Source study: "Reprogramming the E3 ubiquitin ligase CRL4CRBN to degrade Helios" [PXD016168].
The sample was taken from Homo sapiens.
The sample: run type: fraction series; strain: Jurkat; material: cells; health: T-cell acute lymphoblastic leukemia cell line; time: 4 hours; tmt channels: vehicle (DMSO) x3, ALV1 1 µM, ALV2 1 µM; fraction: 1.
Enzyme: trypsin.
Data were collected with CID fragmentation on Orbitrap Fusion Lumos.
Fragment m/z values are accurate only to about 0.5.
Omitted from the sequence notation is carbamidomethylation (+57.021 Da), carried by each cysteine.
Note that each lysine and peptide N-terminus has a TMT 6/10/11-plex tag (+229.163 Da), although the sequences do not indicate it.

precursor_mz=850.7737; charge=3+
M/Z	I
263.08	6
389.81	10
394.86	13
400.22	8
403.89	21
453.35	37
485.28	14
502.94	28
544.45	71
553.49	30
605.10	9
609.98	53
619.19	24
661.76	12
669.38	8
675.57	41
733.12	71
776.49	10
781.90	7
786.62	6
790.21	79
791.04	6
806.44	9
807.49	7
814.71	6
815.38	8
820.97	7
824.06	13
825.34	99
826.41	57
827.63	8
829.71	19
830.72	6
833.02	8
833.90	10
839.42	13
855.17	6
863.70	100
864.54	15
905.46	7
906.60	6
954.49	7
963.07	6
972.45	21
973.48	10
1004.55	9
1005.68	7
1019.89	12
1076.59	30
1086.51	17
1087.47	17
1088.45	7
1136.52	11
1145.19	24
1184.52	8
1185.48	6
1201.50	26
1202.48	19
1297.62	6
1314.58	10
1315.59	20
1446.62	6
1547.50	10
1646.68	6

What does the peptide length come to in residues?
21 residues.

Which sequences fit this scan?
AALPSHVVTMLDNFPTNLHPM[+15.9949] (firm, 98%)

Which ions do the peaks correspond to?
m/z 263.08: y_2
m/z 394.86: b_6-H2O++
m/z 400.22: y_3
m/z 403.89: b_6++
m/z 453.35: b_7++
m/z 485.28: b_3
m/z 502.94: b_8++
m/z 553.49: b_9++
m/z 609.98: b_10-H2O++
m/z 619.19: b_10++
m/z 669.38: b_5
m/z 675.57: b_11++
m/z 733.12: b_12++
m/z 790.21: b_13++
m/z 806.44: b_6
m/z 825.34: y_7
m/z 826.41: y_7 M+1
m/z 863.70: b_14++
m/z 905.46: b_7
m/z 954.49: y_8-H2O
m/z 972.45: y_8
m/z 973.48: y_8 M+1
m/z 1004.55: b_8
m/z 1005.68: b_8 M+1
m/z 1019.89: b_17++
m/z 1086.51: y_9
m/z 1201.50: y_10
m/z 1202.48: y_10 M+1
m/z 1297.62: y_11-NH3
m/z 1314.58: y_11

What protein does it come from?
Citrate synthase, mitochondrial (CS, O75390), residues 145 to 165.

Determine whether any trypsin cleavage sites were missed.
No missed sites.

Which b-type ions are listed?
b3, b5, b6, b7, b8, b9, b10, b11, b12, b13, b14 and b17.

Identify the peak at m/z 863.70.
m/z 863.70: b_14++, the first 14 residues (AALPSHVVTMLDNF), charge 2+.